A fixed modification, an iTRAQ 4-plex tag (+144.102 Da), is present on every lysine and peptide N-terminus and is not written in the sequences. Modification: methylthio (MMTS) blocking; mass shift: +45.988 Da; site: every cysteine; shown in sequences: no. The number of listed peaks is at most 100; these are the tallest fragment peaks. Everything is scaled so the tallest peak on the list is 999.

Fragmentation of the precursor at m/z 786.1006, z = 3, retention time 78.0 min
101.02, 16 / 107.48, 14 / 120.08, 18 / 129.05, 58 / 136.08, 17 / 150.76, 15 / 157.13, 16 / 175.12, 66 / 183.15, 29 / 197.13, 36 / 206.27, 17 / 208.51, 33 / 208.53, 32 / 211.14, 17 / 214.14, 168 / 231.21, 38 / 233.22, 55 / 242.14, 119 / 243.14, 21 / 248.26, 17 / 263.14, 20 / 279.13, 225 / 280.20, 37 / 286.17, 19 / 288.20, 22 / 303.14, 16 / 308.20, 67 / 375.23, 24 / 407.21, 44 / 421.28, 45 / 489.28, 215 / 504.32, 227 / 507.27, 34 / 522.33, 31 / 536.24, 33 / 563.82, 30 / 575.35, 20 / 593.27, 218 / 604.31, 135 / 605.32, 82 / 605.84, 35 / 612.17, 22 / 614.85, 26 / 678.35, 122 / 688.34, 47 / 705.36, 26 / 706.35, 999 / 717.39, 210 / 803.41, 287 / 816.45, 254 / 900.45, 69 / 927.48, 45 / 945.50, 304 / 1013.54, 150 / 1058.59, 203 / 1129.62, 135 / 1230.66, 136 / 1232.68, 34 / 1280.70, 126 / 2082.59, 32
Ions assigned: {"175.12": "y1 +R", "288.20": "y2 +I", "375.23": "y3 +S", "489.28": "y4 +N", "604.31": "y5 +D", "717.39": "y6 +L", "816.45": "y7 +V", "945.50": "y8 +E", "1058.59": "y9 +L", "1129.62": "y10 +A", "1230.66": "y11 +T", "407.21": "b2 +FD", "536.24": "b3 +E", "593.27": "b4 +G", "706.35": "b5 +L", "803.41": "b6 +P", "900.45": "b7 +P", "1013.54": "b8 +I", "927.48": "y8-18", "688.34": "b5-18", "1280.70": "b11-18", "678.35": "a5", "183.15": "internal LP-28", "211.14": "internal LP", "243.14": "internal LE", "286.17": "internal LTA", "308.20": "internal LPP", "421.28": "internal LPPI", "120.08": "imm. F"}
Candidate peptides: {"FDEGLPPILTALEVLDNSIR": 0.99}
Elemental formula: C104[13C]3H174N25[15N]O33
Calculated monoisotopic mass: 2355.2808 Da
Mass error: -0.3 ppm
Residues whose order the peaks leave open: F1-D2

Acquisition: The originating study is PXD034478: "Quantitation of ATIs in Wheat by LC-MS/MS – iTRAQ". Organisms in this study: Triticum aestivum and Triticum turgidum subsp. durum. Recorded for this sample: material: wholemeal flour (grain); extract: total extractable protein (50% 1-propanol, Tris-HCl, DTT), tryptic peptides; itraq mix: control cultivar (114, 116) and ATI-silenced line (115, 117). Digestion: trypsin. Run on Q Exactive HF.